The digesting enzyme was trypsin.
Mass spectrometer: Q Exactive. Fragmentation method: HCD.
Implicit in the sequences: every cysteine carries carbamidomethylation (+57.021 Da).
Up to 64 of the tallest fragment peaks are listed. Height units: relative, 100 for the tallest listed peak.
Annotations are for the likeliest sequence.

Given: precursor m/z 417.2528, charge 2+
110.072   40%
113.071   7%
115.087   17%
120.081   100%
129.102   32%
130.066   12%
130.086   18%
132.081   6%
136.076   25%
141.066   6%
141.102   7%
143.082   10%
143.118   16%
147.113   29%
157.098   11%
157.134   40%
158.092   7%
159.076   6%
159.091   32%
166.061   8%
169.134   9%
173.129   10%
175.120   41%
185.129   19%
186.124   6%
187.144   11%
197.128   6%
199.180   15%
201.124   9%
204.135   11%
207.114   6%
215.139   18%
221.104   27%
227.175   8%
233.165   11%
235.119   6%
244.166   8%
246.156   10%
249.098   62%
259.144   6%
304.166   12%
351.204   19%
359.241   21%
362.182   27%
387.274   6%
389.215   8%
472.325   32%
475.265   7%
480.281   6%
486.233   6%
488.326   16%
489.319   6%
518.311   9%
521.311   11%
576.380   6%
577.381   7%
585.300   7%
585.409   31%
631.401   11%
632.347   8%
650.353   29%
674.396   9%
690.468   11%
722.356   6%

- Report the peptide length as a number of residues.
  7 amino acid residues.

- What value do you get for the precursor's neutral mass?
  832.491 Da, the result of (m/z minus 1.00728) times 2.

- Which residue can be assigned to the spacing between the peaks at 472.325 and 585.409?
  Delta = 113.084; match: leucine or isoleucine (L/I) (residue mass 113.084).

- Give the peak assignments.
  175.120 y1 +R
246.156 y2 +A
359.241 y3 +L
472.325 y4 +I
585.409 y5 +L
249.098 b2 +(-17.03)-QH
362.182 b3 +L
475.265 b4 +I
158.092 y1-17
221.104 a2
110.072 H immonium

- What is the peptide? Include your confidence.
  (-17.03)-QHLILAR (confidence 0.85) or (-17.03)-QHLLLAR (confidence 0.05) or (-17.03)-QHLLIAR (confidence 0.05)
I/L variants: identical fragment masses.

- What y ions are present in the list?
  y1, y2, y3, y4 and y5.

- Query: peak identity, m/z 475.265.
  The annotation at m/z 475.265 is b4, which stands for the first 4 residues (QHLI), charge 1+.